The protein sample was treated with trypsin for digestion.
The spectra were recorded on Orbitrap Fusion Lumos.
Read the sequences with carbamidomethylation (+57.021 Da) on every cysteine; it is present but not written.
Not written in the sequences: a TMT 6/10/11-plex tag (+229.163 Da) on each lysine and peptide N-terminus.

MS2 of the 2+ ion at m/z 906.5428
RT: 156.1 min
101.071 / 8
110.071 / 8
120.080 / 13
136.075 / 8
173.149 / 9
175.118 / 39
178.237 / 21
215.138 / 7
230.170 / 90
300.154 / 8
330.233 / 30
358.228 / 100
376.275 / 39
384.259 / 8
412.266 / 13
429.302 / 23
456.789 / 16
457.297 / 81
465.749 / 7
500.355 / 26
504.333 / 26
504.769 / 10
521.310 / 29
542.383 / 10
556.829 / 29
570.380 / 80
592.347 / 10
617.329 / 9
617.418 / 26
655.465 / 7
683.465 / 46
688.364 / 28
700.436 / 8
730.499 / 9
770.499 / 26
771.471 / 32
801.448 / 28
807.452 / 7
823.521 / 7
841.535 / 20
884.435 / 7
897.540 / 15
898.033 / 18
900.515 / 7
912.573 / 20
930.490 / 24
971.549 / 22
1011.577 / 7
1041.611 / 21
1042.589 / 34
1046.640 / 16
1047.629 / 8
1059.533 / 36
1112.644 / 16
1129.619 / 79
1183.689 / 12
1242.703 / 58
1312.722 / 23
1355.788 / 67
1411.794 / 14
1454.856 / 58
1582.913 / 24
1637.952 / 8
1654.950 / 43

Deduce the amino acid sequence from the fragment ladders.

Charge 2+ and m/z 906.5428 put the neutral mass of the precursor at 1811.071 Da.

We read the y series from the C-terminus, starting from water plus a proton (19.018):
y1 175.118: +156.100 = R
y(n) 500.355: +325.237 = residues left unassigned
y(n) 700.436: +200.081 = a gap that may be A + E (this step gives no order)
y(n) 771.471: +71.035 = A
y(n) 900.515: +129.044 = E
y(n) 971.549: +71.034 = A
y(n) 1042.589: +71.040 = A
y(n) 1129.619: +87.030 = S
y(n) 1242.703: +113.084 = L/I
y(n) 1355.788: +113.085 = L/I
y(n) 1454.856: +99.068 = V
Subtracting the last y ion from MH+: 357.22 = Q with the terminal +229.16

b series, read from the N-terminus, starting from a proton (1.007):
b1 358.228: +357.221 = Q with the terminal +229.16
b2 457.297: +99.069 = V
b3 570.380: +113.083 = L/I
b4 683.465: +113.085 = L/I
b5 770.499: +87.034 = S
b6 841.535: +71.036 = A
b7 912.573: +71.038 = A
b8 1041.611: +129.038 = E
b9 1112.644: +71.033 = A
b10 1183.689: +71.045 = A
b11 1312.722: +129.033 = E
b12 1411.794: +99.072 = V
b14 1637.952: +226.158 = perhaps L/I + L/I
From the end of the b ladder to the whole peptide (MH+, less water): 156.12 = R

These steps get as far as QVLLSAAEAAEV(226.158 Da)R, leaving the gaps open. Read L as L or I.

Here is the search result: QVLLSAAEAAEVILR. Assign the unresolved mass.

226.158 Da is IL, whose residues add up to 226.168.
Calculated mass 1811.072 Da; observed 1811.071 Da.

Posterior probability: 99%
Fragment assignments: 175.12 (y1) | 500.36 (y4) | 700.44 (y6) | 771.47 (y7) | 900.52 (y8) | 971.55 (y9) | 1042.59 (y10) | 1129.62 (y11) | 1242.70 (y12) | 1355.79 (y13) | 1454.86 (y14) | 358.23 (b1) | 457.30 (b2) | 570.38 (b3) | 683.47 (b4) | 770.50 (b5) | 841.54 (b6) | 912.57 (b7) | 1041.61 (b8) | 1112.64 (b9) | 1183.69 (b10) | 1312.72 (b11) | 1411.79 (b12) | 1637.95 (b14) | 384.26 (y3-NH3) | 823.52 (b6-H2O) | 330.23 (a1) | 429.30 (a2) | 542.38 (a3) | 655.47 (a4) | 897.54 (p-H2O++) | 898.03 (p-NH3++) | 300.15 (internal-AEV) | 101.07 (imm(Q)) | 230.17 (whole tag)